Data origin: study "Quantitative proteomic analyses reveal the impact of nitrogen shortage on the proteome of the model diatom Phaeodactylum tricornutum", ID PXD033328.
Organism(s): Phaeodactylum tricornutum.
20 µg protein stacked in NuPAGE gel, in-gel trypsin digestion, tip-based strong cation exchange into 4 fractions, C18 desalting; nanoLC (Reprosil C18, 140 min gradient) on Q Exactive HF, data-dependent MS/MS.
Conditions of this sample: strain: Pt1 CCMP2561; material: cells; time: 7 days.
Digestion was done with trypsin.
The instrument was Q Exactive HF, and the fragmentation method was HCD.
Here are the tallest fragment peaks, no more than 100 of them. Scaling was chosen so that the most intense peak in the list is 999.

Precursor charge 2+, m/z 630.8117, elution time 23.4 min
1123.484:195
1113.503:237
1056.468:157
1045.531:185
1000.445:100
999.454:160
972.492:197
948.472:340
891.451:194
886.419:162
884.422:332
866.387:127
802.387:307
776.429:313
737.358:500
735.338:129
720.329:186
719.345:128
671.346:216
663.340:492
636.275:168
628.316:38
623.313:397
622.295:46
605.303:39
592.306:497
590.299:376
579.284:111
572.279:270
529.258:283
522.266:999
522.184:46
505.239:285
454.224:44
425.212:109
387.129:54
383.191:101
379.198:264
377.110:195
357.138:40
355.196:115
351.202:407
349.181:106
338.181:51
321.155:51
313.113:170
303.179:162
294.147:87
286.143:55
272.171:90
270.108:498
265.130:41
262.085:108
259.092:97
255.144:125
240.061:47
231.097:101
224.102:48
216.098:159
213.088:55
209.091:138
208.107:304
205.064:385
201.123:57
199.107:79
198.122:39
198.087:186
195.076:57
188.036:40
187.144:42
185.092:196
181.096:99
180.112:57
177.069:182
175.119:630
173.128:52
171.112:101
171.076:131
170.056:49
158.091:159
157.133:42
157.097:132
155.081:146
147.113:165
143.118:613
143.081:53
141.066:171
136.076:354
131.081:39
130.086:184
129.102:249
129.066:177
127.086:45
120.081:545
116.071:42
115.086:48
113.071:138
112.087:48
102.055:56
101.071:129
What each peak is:
- y1, 175.119
- y3, 349.181
- y6, 592.306
- y7, 663.340
- y8, 776.429
- y9, 891.451
- y10, 948.472
- y11, 1045.531
- b2, 129.066
- b3, 216.098
- b12, 999.454
- y1-NH3, 158.091
- b3-H2O, 198.087
- a2, 101.071
- parent-NH3++, 622.295
- internal-PGD, 270.108
- internal-SPGD, 357.138
- internal-PGDL, 383.191
- imm. R-NH3, 112.087
Sequence: GASPGDLASGVSSR
Certainty: very high
PTMs: none | Chemical formula: C50H85N17O21 | Calculated mass: 1259.6106 Da | Error: -1.4 ppm | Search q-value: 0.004 | Protein match: Uncharacterized protein (PHATR_46710, B5Y3J4) | Residues: 233-246 | Species: Phaeodactylum tricornutum